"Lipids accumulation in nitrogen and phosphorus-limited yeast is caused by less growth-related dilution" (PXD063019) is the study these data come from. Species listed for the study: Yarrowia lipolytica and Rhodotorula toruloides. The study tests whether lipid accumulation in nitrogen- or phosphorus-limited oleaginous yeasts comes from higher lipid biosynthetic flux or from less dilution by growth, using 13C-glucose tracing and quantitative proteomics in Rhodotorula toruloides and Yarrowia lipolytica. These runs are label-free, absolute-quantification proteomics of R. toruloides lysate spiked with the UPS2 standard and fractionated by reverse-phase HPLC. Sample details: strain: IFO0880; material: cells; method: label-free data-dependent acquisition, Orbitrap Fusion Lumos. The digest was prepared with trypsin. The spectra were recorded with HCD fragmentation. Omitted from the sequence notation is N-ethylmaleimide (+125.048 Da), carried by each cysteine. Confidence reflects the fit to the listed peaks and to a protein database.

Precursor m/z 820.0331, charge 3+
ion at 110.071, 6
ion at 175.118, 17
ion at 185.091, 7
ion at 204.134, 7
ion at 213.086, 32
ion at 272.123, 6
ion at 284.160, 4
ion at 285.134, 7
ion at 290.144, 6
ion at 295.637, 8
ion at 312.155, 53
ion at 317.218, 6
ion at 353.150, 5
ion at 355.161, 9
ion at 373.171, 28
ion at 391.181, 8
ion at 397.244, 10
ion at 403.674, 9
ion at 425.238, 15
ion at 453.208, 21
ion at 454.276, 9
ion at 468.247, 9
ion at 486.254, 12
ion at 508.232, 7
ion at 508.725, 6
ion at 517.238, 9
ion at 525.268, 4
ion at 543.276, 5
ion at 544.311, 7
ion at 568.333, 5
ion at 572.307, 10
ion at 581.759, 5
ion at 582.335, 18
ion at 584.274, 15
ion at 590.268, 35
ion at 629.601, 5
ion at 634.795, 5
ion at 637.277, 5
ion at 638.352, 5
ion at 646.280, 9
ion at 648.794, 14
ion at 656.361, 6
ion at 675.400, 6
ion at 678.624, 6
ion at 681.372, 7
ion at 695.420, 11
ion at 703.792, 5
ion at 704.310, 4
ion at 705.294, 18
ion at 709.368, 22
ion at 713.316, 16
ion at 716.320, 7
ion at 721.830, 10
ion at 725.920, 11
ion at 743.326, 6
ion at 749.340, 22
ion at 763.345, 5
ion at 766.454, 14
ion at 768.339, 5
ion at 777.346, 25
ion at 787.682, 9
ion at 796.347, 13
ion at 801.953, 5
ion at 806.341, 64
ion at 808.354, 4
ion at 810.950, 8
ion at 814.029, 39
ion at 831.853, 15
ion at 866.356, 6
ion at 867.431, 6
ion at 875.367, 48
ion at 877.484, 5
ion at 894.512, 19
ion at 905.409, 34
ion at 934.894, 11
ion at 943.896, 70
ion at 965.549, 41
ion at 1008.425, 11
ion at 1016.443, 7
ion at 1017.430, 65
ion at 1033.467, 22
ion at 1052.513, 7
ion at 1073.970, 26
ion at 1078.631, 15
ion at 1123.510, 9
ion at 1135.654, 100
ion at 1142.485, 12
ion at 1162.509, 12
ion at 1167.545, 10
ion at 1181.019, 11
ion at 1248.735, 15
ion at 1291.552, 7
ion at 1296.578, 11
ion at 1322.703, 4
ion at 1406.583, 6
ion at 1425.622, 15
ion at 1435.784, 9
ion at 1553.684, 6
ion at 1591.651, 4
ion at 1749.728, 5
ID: PDVIFHSAGQDEEQVTDHYDR (70%); PDVLFHSAGQDEEQVTDHYDR (30%)
Mass alone cannot separate the I and L versions.
Neutral mass: 2457.077 Da
Fragment assignments for the first candidate:
943.90 y16++
1017.43 y17++
806.34 y6
312.16 b3
875.37 y15++
814.03 prec-H2O+++
590.27 y4
905.41 y7
213.09 b2
1073.97 y18++
777.35 b14++
1033.47 y8
749.34 y19+++
709.37 b6
453.21 y3
705.29 y5
175.12 y1
713.32 b13++
1425.62 b13
584.27 b11++
831.85 y14++
425.24 b4
648.79 b12++
1162.51 y9
1142.49 b20++
1008.43 y17-H2O++
934.89 y16-H2O++
1296.58 b12
1181.02 y20++
1167.55 b11
397.24 a4
572.31 b5
403.67 y6++
646.28 y10++
787.68 y20+++
517.24 y8++
1123.51 y19++
295.64 y4++
716.32 y18+++
544.31 a5
1291.55 y10
1052.51 b10
185.09 a2
508.23 y8-H2O++
285.13 internal FH
1016.44 y8-NH3
681.37 a6
867.43 b8
1553.68 b14
508.73 y8-NH3++
1406.58 y11
290.14 y2
110.07 Imm-H
866.36 y15-H2O++
581.76 y9++
353.15 y5++
768.34 b14-H2O++
703.79 y11++
1749.73 y15
637.28 y10-H2O++
284.16 a3
704.31 b13-H2O++
1591.65 y13